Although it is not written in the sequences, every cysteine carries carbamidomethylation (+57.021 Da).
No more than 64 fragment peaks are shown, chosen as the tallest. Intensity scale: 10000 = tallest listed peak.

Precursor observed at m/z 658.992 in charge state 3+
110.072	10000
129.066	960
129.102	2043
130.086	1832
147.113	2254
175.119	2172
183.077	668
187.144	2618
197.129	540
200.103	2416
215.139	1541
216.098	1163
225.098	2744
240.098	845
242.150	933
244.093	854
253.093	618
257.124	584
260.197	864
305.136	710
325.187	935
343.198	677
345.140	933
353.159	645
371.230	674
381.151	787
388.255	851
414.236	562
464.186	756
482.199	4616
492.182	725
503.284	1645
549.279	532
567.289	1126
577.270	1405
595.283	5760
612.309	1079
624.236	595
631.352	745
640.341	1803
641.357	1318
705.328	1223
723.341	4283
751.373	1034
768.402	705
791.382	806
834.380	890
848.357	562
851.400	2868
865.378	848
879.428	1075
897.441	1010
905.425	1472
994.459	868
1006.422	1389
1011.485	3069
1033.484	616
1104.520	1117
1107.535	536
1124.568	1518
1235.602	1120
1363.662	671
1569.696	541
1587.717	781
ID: HSQELQQLNEQHDQLK
ID confidence: 99%
Close rivals: none found
PTMs: none; Chemical formula: C82H131N27O30; Share of listed intensity explained: 72%; Bonds covered: 14 of 15; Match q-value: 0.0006; Neutral mass: 1973.954 Da
Peak labels: 110.072 is H immonium | 129.102 is y1-H2O | 130.086 is y1-NH3 | 147.113 is y1 | 216.098 is int(SQ) | 225.098 is b2 | 242.150 is int(LQ) | 244.093 is int(NE) | 253.093 is int(HD) | 257.124 is int(QQ) | 260.197 is y2 | 345.140 is int(SQE) | 353.159 is b3 | 371.230 is y3-NH3 | 381.151 is int(QHD) | 388.255 is y3 | 464.186 is b4-H2O | 482.199 is b4 | 503.284 is y4 | 567.289 is a5 | 577.270 is b5-H2O | 595.283 is b5 | 640.341 is y5 | 705.328 is b6-H2O | 723.341 is b6 | 751.373 is y6-NH3 | 768.402 is y6 | 834.380 is b7-NH3 | 851.400 is b7 | 879.428 is y7-H2O | 897.441 is y7 | 994.459 is y8-NH3 | 1011.485 is y8 | 1107.535 is y9-NH3 | 1124.568 is y9 | 1235.602 is y10-NH3 | 1363.662 is y11-NH3 | 1569.696 is b13-H2O | 1587.717 is b13

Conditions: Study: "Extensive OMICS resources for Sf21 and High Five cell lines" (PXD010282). The study covers Spodoptera frugiperda and Trichoplusia ni. Digested with trypsin. Peaks come from MaxQuant's processed lists, in which most multiply charged fragments are given as 1+.